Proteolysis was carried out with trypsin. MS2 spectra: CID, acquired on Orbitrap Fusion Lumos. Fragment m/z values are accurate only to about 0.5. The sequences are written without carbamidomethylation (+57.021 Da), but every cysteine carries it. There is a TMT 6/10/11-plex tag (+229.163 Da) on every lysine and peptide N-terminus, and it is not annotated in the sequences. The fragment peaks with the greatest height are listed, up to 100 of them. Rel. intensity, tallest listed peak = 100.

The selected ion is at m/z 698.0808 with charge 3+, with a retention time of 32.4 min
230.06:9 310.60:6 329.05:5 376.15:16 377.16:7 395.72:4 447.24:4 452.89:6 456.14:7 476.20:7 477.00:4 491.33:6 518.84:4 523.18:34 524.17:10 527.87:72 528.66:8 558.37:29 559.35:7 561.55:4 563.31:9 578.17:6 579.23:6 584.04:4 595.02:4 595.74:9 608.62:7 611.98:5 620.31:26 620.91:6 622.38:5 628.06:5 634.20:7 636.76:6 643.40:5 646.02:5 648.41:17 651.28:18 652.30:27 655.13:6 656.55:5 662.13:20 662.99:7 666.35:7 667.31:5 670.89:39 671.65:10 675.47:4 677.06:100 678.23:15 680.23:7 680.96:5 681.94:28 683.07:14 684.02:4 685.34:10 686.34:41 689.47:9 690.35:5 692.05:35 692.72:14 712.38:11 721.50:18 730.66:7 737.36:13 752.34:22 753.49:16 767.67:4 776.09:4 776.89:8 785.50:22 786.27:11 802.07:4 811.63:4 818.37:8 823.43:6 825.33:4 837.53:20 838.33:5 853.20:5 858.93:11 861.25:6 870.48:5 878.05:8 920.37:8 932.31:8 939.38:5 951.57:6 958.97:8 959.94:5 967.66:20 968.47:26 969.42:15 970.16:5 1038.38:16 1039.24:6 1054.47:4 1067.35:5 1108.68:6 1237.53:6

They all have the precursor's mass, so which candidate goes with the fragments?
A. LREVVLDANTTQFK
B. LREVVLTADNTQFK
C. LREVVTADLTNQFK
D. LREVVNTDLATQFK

A; LREVVLDANTTQFK. Matched ions (b and y): 20 for A, 14 for B, 9 for C and 14 for D.

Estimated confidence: confident
Fragment ions:
376.15 y1
523.18 y2
524.17 y2 M+1
527.87 b7++
563.31 b8++
620.31 b9++
651.28 y3
670.89 b10++
692.05 p-H2O+++
712.38 b11-H2O++
721.50 b11++
752.34 y4
785.50 b12++
858.93 b13++
1038.38 y7
1039.24 y7 M+1
1054.47 b7